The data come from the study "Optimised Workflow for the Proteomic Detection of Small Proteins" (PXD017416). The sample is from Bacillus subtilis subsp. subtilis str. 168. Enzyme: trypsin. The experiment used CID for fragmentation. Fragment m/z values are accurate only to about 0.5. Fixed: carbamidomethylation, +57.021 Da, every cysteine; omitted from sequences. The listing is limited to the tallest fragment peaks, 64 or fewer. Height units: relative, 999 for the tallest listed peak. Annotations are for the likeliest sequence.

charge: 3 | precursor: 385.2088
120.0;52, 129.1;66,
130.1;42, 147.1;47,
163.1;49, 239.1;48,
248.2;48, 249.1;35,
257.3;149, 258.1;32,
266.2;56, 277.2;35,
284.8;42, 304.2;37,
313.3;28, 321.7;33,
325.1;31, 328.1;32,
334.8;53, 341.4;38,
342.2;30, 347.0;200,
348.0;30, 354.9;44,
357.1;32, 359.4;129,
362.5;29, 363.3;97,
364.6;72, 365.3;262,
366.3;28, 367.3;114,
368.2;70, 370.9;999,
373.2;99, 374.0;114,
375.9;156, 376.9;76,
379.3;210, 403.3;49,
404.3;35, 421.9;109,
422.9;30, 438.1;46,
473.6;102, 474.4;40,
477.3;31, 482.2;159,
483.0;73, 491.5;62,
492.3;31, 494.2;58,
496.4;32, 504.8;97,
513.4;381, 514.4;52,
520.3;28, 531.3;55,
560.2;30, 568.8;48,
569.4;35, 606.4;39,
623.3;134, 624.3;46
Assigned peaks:
ion	m/z
y1	147.1
y3	403.3
y4	531.3
y7++	482.2
b2	347.0
b3	494.2
b4	623.3
b5-H2O++	367.3
a1	163.1
precursor-H2O+++	379.3
immonium F	120.0
b4 iso1	624.3
Candidate: (+43.01)-FRFEQQKK [90%]
Molecular formula: C52H80N16O14
Protein: Translation initiation factor IF-3 (infC, P55872)
Observed mass: 1152.605 Da
Order not fixed by the main ion series: Q6-K7